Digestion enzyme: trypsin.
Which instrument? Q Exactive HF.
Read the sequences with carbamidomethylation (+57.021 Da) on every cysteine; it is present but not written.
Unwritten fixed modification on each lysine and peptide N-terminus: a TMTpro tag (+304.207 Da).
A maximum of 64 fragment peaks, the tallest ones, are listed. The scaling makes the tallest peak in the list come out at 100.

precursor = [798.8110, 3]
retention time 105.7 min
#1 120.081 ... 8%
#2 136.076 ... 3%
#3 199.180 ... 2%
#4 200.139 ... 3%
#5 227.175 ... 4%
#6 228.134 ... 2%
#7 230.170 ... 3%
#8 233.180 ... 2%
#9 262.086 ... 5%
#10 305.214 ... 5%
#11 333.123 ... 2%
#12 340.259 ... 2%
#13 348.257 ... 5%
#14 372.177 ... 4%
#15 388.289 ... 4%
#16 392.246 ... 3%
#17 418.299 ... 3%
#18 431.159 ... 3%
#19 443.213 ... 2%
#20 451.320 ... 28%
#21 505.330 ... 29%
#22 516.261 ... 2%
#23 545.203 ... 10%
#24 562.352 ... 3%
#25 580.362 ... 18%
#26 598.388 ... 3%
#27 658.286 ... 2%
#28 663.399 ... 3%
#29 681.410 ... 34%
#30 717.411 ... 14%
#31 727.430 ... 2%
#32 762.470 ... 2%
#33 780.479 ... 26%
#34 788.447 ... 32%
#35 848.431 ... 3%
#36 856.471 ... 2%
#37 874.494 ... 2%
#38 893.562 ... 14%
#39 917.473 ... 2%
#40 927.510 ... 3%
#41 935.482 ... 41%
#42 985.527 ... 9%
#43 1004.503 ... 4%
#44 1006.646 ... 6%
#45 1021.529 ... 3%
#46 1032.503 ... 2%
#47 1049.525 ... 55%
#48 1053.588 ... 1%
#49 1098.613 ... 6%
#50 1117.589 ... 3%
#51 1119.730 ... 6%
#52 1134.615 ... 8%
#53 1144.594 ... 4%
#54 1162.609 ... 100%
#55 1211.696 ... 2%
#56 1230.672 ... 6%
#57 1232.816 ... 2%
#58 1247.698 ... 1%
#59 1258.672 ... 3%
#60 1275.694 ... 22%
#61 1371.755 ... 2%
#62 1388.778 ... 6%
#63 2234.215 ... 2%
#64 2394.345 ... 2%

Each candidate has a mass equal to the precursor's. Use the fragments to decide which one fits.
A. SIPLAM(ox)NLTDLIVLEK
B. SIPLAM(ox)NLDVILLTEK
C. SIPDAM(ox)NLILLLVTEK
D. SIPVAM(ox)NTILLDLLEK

Choice C, SIPDAM(ox)NLILLLVTEK.

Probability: 0.99
Peaks accounted for:
mz,ion
1162.609,b8
1049.525,b7
935.482,b6
681.410,y3
788.447,b5
505.330,b2
451.320,y1
780.479,y4
1275.694,b9
580.362,y2
893.562,y5
717.411,b4
545.203,internal-PDAM(ox)N
985.527,b7-CH4SO
1134.615,a8
1388.778,b10
1098.613,b8-CH4SO
1119.730,y7
1006.646,y6
305.214,tag ion
262.086,internal-M(ox)N
227.175,internal-LI
1144.594,b8-H2O
392.246,b1
1258.672,b9-NH3
431.159,internal-PDAM(ox)
200.139,internal-NL-CO
1021.529,a7
663.399,y3-H2O
562.352,y2-H2O
917.473,b6-H2O
658.286,internal-PDAM(ox)NL
199.180,internal-LI-CO
1032.503,b7-NH3
762.470,y4-H2O
340.259,internal-LIL
333.123,internal-AM(ox)N
1211.696,b9-CH4SO
1371.755,b10-NH3
1232.816,y8
228.134,internal-NL
1247.698,a9